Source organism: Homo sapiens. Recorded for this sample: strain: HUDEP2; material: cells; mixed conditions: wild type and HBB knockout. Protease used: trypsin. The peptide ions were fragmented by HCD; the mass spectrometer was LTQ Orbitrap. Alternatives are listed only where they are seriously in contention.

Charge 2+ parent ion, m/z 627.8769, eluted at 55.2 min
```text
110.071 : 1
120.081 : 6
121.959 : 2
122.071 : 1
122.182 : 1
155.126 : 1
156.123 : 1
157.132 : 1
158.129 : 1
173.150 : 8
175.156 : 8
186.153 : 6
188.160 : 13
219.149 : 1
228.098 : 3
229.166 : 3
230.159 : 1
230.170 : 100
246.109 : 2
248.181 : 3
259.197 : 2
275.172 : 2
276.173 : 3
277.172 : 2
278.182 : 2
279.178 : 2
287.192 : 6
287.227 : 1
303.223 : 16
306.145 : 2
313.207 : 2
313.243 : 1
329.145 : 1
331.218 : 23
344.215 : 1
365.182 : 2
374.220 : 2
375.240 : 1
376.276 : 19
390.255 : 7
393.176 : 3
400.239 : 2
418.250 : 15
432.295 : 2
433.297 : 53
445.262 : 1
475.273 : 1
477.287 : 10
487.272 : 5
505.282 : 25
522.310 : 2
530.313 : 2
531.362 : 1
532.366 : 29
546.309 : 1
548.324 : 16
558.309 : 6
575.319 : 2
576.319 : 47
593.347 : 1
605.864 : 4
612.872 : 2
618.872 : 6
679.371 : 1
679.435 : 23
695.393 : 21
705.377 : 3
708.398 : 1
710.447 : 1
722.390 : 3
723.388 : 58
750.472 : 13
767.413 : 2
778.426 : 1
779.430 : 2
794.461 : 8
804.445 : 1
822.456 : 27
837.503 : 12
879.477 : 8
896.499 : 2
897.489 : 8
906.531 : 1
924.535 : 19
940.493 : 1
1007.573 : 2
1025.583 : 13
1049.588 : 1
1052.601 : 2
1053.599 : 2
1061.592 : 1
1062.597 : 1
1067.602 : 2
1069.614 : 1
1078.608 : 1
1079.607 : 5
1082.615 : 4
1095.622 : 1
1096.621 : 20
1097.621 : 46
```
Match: (+229.16)-TSSAFVGK(+229.16)
Match confidence: high
Monoisotopic mass: 1253.7385 Da; Error: +0.6 ppm; Explained intensity: 72%; From protein: 26S proteasome non-ATPase regulatory subunit 1 (PSMD1, Q99460); Organism: Homo sapiens; Neutral mass: 1253.739 Da; Residues whose order the peaks leave open: none
Ions assigned: 376.276: y1 | 433.297: y2 | 532.366: y3 | 679.435: y4 | 750.472: y5 | 837.503: y6 | 924.535: y7 | 331.218: b1 | 418.250: b2 | 505.282: b3 | 576.319: b4 | 723.388: b5 | 822.456: b6 | 879.477: b7 | 906.531: y7-H2O | 400.239: b2-H2O | 487.272: b3-H2O | 558.309: b4-H2O | 705.377: b5-H2O | 804.445: b6-H2O | 303.223: a1 | 390.255: a2 | 477.287: a3 | 548.324: a4 | 695.393: a5 | 794.461: a6 | 618.872: p-H2O 2+ | 228.098: internal SSA-H2O | 246.109: internal SSA | 306.145: internal SAF | 393.176: internal SSAF | 120.081: immonium F | 230.170: tag ion